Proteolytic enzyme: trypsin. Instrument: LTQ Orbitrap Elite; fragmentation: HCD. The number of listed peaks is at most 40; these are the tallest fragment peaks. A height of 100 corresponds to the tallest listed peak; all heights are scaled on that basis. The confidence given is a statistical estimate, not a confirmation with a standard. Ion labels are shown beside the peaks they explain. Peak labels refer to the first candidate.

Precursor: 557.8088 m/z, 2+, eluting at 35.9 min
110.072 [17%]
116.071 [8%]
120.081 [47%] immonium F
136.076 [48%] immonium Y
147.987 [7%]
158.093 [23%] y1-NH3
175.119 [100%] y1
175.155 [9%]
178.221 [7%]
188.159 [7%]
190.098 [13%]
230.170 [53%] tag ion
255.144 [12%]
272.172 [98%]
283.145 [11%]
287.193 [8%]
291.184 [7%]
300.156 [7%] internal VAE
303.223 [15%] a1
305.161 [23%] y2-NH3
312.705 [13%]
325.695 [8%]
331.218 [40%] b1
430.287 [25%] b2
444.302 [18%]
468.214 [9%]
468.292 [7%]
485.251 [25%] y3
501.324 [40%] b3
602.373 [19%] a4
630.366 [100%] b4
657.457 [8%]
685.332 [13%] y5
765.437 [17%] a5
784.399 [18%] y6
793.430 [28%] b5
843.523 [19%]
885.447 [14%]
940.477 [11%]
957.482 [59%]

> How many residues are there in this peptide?
The peptide is 7 residues long.

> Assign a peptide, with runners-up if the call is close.
[TMT6plex]-TVAEYFR, probability 99%

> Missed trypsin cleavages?
Count: 0.

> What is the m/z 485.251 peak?
The annotation at m/z 485.251 is y3, which stands for the last 3 residues (YFR), charge 1+.